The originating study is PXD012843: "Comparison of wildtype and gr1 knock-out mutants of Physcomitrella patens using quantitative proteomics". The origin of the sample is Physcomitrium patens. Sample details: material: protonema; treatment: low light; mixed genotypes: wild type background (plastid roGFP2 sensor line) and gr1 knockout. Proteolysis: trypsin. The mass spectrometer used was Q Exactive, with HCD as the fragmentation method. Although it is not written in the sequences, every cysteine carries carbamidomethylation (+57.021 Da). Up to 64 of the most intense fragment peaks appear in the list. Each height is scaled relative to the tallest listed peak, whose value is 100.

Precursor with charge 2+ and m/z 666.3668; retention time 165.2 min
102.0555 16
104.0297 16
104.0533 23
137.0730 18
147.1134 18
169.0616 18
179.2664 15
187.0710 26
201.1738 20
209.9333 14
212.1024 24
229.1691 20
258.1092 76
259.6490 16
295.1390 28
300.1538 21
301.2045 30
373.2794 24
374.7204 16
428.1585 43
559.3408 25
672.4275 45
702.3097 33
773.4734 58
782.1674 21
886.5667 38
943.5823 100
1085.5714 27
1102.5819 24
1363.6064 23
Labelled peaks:
147.1134	y(1)
373.2794	y(3)
559.3408	y(5)
672.4275	y(6)
773.4734	y(7)
886.5667	y(8)
943.5823	y(9)
187.0710	b(2)
258.1092	b(3)
169.0616	b(2)-H2O
428.1585	b(5)-H2O
102.0555	a(1)
300.1538	int LGE
104.0533	Imm-M
Best candidate: EGAMGLTLGELLK, probability 99%
Formula: C58H102N14O19S
Error: +1.8 ppm
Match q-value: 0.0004
Protein: Phospholipase D (LOC112287898, A9S9E2)
Location: 247-259
Taxon: Physcomitrium patens
Precursor neutral mass: 1330.719 Da